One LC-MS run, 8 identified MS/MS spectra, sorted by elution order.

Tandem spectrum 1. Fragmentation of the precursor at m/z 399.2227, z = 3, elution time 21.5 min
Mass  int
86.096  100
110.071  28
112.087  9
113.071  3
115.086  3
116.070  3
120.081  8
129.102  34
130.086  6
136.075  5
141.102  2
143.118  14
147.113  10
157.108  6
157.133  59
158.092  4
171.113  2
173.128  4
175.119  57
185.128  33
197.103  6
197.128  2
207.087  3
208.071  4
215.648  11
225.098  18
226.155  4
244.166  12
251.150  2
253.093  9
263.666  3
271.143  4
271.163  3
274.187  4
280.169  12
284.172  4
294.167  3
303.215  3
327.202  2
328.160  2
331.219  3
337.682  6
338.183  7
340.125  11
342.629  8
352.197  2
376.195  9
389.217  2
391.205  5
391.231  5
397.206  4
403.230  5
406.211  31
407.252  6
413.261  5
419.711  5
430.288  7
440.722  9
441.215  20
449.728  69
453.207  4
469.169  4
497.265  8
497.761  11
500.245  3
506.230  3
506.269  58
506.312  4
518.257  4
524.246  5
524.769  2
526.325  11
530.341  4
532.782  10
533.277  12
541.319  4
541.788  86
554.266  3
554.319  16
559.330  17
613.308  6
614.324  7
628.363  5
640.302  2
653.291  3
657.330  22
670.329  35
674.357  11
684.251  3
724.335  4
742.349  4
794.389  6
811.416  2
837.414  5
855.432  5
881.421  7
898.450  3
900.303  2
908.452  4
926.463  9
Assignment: IALSHDEVRR (near certain)
Formula: C50H86N18O16
Mass error: -0.5 ppm
Intensity explained: 70%
Precursor neutral mass: 1194.646 Da
Ions assigned: y1 at 175.119 | y2 at 331.219 | y3 at 430.288 | y3^2+ at 215.648 | y4 at 559.330 | y4^2+ at 280.169 | y5 at 674.357 | y5^2+ at 337.682 | y6 at 811.416 | y6^2+ at 406.211 | y7 at 898.450 | y7^2+ at 449.728 | y8^2+ at 506.269 | y9^2+ at 541.788 | b2 at 185.128 | y1-H2O at 157.108 | y1-NH3 at 158.092 | y3-NH3 at 413.261 | y4-H2O at 541.319 | y4-H2O^2+ at 271.163 | y5-NH3 at 657.330 | y6-NH3 at 794.389 | y6-H2O^2+ at 397.206 | y7-NH3 at 881.421 | y7-H2O^2+ at 440.722 | y7-NH3^2+ at 441.215 | y8-H2O^2+ at 497.265 | y8-NH3^2+ at 497.761 | y9-H2O^2+ at 532.782 | y9-NH3^2+ at 533.277 | a2 at 157.133 | internal SH-CO at 197.103 | internal SH-H2O at 207.087 | internal SH at 225.098 | internal HD at 253.093 | internal LSH at 338.183 | internal SHD at 340.125 | internal LSHD at 453.207 | internal SHDE at 469.169 | internal DEVR at 500.245 | immonium L/I at 86.096 | immonium H at 110.071 | immonium R-NH3 at 112.087

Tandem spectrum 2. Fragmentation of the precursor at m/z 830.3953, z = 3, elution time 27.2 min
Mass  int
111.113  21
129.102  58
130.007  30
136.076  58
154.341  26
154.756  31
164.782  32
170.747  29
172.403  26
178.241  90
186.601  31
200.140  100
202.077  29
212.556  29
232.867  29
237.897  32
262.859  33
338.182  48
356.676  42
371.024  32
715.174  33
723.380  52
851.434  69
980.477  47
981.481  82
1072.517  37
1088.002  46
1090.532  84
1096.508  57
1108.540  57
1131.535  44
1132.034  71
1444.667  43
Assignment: NLANDRFSATYQQEQQEKYR (very likely)
Formula: C106H161N33O37
Mass error: -3.6 ppm
Intensity explained: 49%
Precursor neutral mass: 2488.164 Da
Ions assigned: y2 at 338.182 | y5 at 723.380 | y6 at 851.434 | y7 at 980.477 | y8 at 1108.540 | y15^2+ at 981.481 | y18^2+ at 1131.535 | b10 at 1090.532 | b10-H2O at 1072.517 | a2 at 200.140 | immonium Y at 136.076 | y18^2+ iso1 at 1132.034

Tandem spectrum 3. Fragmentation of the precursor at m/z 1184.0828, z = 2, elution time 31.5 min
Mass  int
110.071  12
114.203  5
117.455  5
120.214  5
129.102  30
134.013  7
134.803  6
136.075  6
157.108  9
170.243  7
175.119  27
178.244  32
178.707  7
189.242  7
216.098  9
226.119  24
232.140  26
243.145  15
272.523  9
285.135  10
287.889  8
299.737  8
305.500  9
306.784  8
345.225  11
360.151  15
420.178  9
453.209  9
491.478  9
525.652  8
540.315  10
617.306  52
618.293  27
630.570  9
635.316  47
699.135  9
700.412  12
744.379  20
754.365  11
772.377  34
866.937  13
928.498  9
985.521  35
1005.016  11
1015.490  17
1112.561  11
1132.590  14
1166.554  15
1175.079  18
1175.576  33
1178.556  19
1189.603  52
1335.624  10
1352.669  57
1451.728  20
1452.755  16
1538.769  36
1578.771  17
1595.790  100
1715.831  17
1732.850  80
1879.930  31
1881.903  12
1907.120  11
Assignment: SGTNKFHGSVYGFGNNQNLIGR (near certain)
Formula: C103H155N33O32
Mass error: -0.2 ppm
Intensity explained: 74%
Precursor neutral mass: 2366.151 Da
Ions assigned: y1 at 175.119 | y2 at 232.140 | y3 at 345.225 | y6 at 700.412 | y8 at 928.498 | y9 at 985.521 | y10 at 1132.590 | y11 at 1189.603 | y12 at 1352.669 | y13 at 1451.728 | y14 at 1538.769 | y15 at 1595.790 | y16 at 1732.850 | y16^2+ at 866.937 | y17 at 1879.930 | b4 at 360.151 | b6 at 635.316 | b7 at 772.377 | b10 at 1015.490 | b11 at 1178.556 | b12^2+ at 618.293 | y1-H2O at 157.108 | y12-NH3 at 1335.624 | y15-NH3 at 1578.771 | y16-NH3 at 1715.831 | b6-H2O at 617.306 | b7-H2O at 754.365 | a7 at 744.379 | parent-H2O^2+ at 1175.079 | parent-NH3^2+ at 1175.576 | internal TN at 216.098 | internal NK at 243.145 | internal FH at 285.135 | immonium H at 110.071 | immonium Y at 136.075

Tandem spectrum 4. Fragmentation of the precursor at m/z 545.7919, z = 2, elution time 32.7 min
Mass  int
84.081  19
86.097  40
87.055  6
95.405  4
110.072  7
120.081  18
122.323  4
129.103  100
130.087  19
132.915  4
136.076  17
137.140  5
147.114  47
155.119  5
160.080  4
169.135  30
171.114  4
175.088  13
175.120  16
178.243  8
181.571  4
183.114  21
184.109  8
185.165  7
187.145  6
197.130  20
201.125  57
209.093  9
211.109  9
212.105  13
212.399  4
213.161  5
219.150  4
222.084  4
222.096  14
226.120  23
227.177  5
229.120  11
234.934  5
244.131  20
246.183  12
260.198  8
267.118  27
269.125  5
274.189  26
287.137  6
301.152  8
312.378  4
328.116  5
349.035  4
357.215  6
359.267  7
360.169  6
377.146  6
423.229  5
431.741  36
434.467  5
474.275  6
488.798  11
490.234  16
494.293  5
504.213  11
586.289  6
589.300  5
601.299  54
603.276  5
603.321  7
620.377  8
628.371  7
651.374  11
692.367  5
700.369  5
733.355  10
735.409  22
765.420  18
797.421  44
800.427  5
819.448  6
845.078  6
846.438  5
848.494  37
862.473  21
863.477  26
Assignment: EVPNYEVLK (near certain)
Formula: C50H79N11O16
Mass error: -1.3 ppm
Intensity explained: 39%
Precursor neutral mass: 1089.569 Da
Ions assigned: y1 at 147.114 | y2 at 260.198 | y3 at 359.267 | y5 at 651.374 | y6 at 765.420 | y7 at 862.473 | y7^2+ at 431.741 | b2 at 229.120 | b5 at 603.276 | y1-H2O at 129.103 | y1-NH3 at 130.087 | y7-NH3^2+ at 423.229 | b2-H2O at 211.109 | a2 at 201.125 | internal PNYE at 504.213 | immonium K-NH3 at 84.081 | immonium L/I at 86.097 | immonium N at 87.055 | immonium Y at 136.076
Likely interfering peptide: DKLDNFIVK (2+, m/z 546.31): b2 at 244.131 | y2 at 246.183 | b3 at 357.215 | b5 at 586.289 | y5 at 620.377 | b6 at 733.355 | y6 at 735.409 | b7 at 846.438 | y7 at 848.494

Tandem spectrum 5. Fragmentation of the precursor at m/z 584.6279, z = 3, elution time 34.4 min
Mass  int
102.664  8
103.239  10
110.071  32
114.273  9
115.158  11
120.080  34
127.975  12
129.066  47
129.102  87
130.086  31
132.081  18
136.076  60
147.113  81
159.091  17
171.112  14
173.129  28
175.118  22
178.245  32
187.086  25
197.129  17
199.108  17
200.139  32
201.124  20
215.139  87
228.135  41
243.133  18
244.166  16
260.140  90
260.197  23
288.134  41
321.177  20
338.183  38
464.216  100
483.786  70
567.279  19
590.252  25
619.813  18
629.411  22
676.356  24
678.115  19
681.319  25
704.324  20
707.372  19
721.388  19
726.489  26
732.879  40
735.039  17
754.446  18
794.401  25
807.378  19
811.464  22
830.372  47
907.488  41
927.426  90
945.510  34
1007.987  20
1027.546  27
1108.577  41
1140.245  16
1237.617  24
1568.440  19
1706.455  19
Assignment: TWNLEYNSDNRLVK (very likely)
Formula: C77H118N22O25
Mass error: -1.1 ppm
Intensity explained: 30%
Precursor neutral mass: 1750.862 Da
Ions assigned: y1 at 147.113 | y5 at 629.411 | y8 at 945.510 | y9 at 1108.577 | y10 at 1237.617 | y12^2+ at 732.879 | b2 at 288.134 | b6 at 807.378 | y1-H2O at 129.102 | y1-NH3 at 130.086 | a2 at 260.140 | immonium Y at 136.076 | immonium W at 159.091
Likely interfering peptide: SLHDEVILLK (2+, m/z 583.84): b2 at 201.124 | y2 at 260.197 | b3 at 338.183 | b6 at 681.319 | b7 at 794.401 | b8 at 907.488

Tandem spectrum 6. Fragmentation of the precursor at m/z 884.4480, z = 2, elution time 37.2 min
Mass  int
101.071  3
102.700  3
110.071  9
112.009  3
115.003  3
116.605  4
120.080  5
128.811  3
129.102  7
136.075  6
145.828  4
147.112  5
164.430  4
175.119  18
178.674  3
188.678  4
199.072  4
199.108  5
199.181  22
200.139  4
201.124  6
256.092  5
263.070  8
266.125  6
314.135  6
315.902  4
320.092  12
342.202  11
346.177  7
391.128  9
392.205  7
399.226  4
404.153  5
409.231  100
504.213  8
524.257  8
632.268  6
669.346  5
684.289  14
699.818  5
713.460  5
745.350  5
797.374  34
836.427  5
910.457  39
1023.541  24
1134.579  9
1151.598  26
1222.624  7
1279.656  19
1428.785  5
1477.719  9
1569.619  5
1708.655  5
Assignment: LIDM[+15.9949]GAQIILC[+57.0215]DPHR (near certain)
Formula: C75H126N22O23S2
Mass error: +0.4 ppm
Intensity explained: 70%
Precursor neutral mass: 1766.881 Da
Ions assigned: y1 at 175.119 | y3 at 409.231 | y4 at 524.257 | y5 at 684.289 | y6 at 797.374 | y7 at 910.457 | y8 at 1023.541 | y9 at 1151.598 | y11 at 1279.656 | b3 at 342.202 | b7 at 745.350 | y3-NH3 at 392.205 | y9-NH3 at 1134.579 | y13-CH4SO at 1477.719 | a2 at 199.181 | internal DM[+15.9949] at 263.070 | internal DM[+15.9949]G at 320.092 | internal DM[+15.9949]GA at 391.128 | immonium Q at 101.071 | immonium H at 110.071

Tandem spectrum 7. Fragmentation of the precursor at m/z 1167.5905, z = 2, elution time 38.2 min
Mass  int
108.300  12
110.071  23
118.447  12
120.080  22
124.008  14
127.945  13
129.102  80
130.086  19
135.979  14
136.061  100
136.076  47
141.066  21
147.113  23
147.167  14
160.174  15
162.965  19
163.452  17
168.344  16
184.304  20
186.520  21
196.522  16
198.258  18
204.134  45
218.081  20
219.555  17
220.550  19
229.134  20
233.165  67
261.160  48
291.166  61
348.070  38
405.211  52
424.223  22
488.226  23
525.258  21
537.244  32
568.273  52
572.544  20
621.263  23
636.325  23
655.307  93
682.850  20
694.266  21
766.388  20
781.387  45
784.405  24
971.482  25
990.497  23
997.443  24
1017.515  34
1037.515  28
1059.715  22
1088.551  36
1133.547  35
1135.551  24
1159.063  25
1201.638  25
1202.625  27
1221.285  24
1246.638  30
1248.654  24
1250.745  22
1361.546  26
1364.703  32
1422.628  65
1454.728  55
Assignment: FIYKNDVHALYTTLSYNSGK (near certain)
Formula: C108H160N26O32
Mass error: -1.2 ppm
Intensity explained: 50%
Precursor neutral mass: 2333.166 Da
Ions assigned: y1 at 147.113 | y2 at 204.134 | y3 at 291.166 | y4 at 405.211 | y5 at 568.273 | y6 at 655.307 | y10 at 1133.547 | y11 at 1246.638 | y13 at 1454.728 | y18^2+ at 1037.515 | b2 at 261.160 | b3 at 424.223 | b6 at 781.387 | b8 at 1017.515 | b9 at 1088.551 | b10 at 1201.638 | b11 at 1364.703 | b11^2+ at 682.850 | y1-H2O at 129.102 | y1-NH3 at 130.086 | a2 at 233.165 | immonium H at 110.071 | immonium F at 120.080 | immonium Y at 136.076

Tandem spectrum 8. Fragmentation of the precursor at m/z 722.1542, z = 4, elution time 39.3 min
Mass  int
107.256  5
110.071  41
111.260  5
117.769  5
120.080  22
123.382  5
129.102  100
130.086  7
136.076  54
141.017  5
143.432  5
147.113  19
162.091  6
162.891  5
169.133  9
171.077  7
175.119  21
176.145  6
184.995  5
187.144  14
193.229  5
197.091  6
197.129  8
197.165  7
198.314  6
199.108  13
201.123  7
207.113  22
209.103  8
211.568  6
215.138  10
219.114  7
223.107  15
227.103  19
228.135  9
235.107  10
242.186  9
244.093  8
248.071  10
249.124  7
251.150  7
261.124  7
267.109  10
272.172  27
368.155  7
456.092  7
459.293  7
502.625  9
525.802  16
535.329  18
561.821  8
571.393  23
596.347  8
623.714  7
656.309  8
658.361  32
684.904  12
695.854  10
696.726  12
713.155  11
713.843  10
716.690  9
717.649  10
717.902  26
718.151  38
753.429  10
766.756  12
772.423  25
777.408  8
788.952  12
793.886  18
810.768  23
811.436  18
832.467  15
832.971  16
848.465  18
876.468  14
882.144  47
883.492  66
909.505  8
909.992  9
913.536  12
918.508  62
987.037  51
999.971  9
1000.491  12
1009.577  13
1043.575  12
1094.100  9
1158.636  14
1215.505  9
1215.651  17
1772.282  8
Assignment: KLTLDGATIHATSAHGLENRIDGLIIR (near certain)
Formula: C125H213N39O39
Mass error: -0.2 ppm
Intensity explained: 41%
Precursor neutral mass: 2884.588 Da
Ions assigned: y1 at 175.119 | y5 at 571.393 | y9^2+ at 535.329 | y12^2+ at 684.904 | y13^2+ at 753.429 | y13^3+ at 502.625 | y14^2+ at 788.952 | y15^2+ at 832.467 | y17^2+ at 918.508 | y18^2+ at 987.037 | y18^3+ at 658.361 | y19^2+ at 1043.575 | y20^2+ at 1094.100 | y23^2+ at 1215.651 | y23^3+ at 810.768 | y24^3+ at 848.465 | y25^3+ at 882.144 | b2 at 242.186 | b9 at 913.536 | b10^2+ at 525.802 | y17-H2O^2+ at 909.505 | y17-NH3^2+ at 909.992 | parent-H2O^4+ at 717.649 | parent-NH3^4+ at 717.902 | internal DGA at 244.093 | immonium H at 110.071 | parent-NH3^4+ iso1 at 718.151 | y15^2+ iso1 at 832.971

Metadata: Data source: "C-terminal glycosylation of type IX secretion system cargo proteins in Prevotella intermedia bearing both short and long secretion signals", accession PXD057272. In terms of species, the sample is from Prevotella intermedia ATCC 25611 = DSM 20706. Recorded for this sample: strain: ATCC 25611; medium: brain-heart infusion and tryptic soy broth with hemin, vitamin K and cysteine; time: 24 h growth. Digestion was done with trypsin. Measured on Orbitrap Fusion Lumos.